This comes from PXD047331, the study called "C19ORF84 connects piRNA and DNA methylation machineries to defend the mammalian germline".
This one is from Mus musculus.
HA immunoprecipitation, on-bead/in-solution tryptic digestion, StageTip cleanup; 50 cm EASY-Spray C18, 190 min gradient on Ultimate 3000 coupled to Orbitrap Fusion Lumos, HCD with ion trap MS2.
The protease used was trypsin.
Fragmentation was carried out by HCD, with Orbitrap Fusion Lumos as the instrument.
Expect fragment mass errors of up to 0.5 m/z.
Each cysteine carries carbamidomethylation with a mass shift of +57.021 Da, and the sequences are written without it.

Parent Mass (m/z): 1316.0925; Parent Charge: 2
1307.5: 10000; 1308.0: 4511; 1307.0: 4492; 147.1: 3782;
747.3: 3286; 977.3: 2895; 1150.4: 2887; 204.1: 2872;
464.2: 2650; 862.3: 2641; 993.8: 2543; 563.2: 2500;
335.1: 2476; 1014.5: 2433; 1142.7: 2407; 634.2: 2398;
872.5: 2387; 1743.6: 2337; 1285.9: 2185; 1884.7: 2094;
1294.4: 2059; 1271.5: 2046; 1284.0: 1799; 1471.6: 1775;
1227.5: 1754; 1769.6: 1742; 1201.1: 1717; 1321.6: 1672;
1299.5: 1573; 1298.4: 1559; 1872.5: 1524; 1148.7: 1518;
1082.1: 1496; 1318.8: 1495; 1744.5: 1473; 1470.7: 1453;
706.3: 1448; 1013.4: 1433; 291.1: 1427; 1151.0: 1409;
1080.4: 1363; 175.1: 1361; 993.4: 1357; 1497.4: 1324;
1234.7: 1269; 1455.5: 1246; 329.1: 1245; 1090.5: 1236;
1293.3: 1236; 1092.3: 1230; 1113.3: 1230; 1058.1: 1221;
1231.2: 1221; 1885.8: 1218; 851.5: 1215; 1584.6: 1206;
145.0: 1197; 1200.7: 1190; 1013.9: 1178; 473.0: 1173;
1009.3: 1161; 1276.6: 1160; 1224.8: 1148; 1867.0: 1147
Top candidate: TETGQELECLQDHLDDLAVECR (0.99)
Precursor mass error: +4.4 ppm | Backbone bonds with an ion: 16 of 21 | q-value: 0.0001 | Source protein: Golgi apparatus protein 1 (Glg1, Q61543)
Peaks accounted for:
m/z 175.1: y1
m/z 335.1: y2
m/z 464.2: y3
m/z 563.2: y4
m/z 634.2: y5
m/z 747.3: y6
m/z 862.3: y7
m/z 872.5: y14^2+
m/z 977.3: y8
m/z 993.4: y16^2+
m/z 1058.1: y17^2+
m/z 1090.5: y9
m/z 1150.4: y19^2+
m/z 1201.1: y20^2+
m/z 1227.5: y10
m/z 1271.5: b11-H2O
m/z 1307.0: precursor-H2O^2+
m/z 1308.0: precursor-NH3^2+
m/z 1470.7: y12
m/z 1743.6: y14
m/z 1744.5: y14 isotope
m/z 1769.6: b15
m/z 1884.7: b16
m/z 1885.8: b16 isotope